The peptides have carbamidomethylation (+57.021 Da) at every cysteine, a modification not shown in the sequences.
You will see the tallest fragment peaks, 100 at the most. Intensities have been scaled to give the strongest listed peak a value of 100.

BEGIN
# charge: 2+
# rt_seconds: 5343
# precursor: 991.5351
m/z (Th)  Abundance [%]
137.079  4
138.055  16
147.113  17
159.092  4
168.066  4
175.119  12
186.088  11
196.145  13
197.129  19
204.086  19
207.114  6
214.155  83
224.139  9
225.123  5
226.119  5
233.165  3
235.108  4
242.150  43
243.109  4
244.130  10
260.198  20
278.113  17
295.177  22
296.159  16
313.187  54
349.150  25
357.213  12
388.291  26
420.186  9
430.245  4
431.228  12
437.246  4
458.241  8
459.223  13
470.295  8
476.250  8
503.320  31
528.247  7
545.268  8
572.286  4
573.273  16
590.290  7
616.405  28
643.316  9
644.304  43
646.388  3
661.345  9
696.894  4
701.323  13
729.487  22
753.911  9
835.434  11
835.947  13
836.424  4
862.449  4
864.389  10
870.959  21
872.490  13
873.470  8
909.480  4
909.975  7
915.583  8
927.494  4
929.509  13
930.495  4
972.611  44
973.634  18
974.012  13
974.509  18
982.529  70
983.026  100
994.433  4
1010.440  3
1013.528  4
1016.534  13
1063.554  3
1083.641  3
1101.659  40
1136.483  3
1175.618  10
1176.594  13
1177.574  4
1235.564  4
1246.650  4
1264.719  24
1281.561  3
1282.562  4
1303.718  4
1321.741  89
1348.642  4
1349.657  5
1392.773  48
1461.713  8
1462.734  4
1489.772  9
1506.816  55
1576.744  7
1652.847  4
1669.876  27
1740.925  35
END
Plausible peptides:
1. QIAYNAGYEGSVIIDKLK: firm
Molecular formula: C90H144N22O28
Share of listed intensity explained: 80%
Cleavages seen: 16 of 17
Precursor neutral mass: 1981.056 Da
Fragment annotation: 147.113 is y1, 186.088 is internal NA, 207.114 is internal AY-CO, 214.155 is a2, 224.139 is b2-H2O, 225.123 is b2-NH3, 235.108 is internal AY, 242.150 is b2, 243.109 is internal NAG, 244.130 is internal DK, 260.198 is y2, 278.113 is internal YN, 295.177 is b3-H2O, 296.159 is b3-NH3, 313.187 is b3, 349.150 is internal AYN, 357.213 is internal IDK, 388.291 is y3, 420.186 is internal AYNA, 458.241 is b4-H2O, 459.223 is b4-NH3, 470.295 is internal IIDK, 476.250 is b4, 503.320 is y4, 572.286 is b5-H2O, 573.273 is b5-NH3, 590.290 is b5, 616.405 is y5, 643.316 is b6-H2O, 644.304 is b6-NH3, 696.894 is y13^2, 701.323 is b7-NH3, 729.487 is y6, 753.911 is y14^2, 835.434 is y15^2, 862.449 is y16-NH3^2, 864.389 is b8-NH3, 870.959 is y16^2, 909.480 is b17-H2O^2, 909.975 is b17-NH3^2, 915.583 is y8, 927.494 is y17^2, 972.611 is y9, 982.529 is prec-H2O^2, 983.026 is prec-NH3^2, 1010.440 is b9, 1083.641 is y10-H2O, 1101.659 is y10, 1136.483 is b11-H2O, 1235.564 is b12-H2O, 1264.719 is y11, 1303.718 is y12-H2O, 1321.741 is y12, 1348.642 is b13-H2O, 1349.657 is b13-NH3, 1392.773 is y13, 1461.713 is b14-H2O, 1462.734 is b14-NH3, 1489.772 is y14-NH3, 1506.816 is y14, 1576.744 is b15-H2O, 1652.847 is y15-NH3, 1669.876 is y15, 1740.925 is y16

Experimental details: Cleavage enzyme: trypsin.